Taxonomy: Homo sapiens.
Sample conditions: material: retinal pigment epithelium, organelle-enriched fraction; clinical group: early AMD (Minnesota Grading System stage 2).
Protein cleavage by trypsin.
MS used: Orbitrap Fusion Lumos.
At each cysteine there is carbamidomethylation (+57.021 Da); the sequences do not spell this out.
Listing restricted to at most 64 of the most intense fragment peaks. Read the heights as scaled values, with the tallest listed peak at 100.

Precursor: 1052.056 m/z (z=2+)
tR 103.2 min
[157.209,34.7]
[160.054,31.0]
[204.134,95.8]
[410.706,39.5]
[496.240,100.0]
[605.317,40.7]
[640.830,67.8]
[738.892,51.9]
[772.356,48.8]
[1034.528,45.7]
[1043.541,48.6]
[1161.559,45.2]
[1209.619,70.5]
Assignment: TGNLRPEEALQALTIYEGK
Chance of being right: 0.60
Could also be: another sequence or form, 0.40
Peak assignments: [(204.134, "y2"), (496.240, "y4"), (1209.619, "b11"), (605.317, "b11++"), (640.830, "b12++"), (738.892, "b14-H2O++"), (1043.541, "precursor-NH3++")]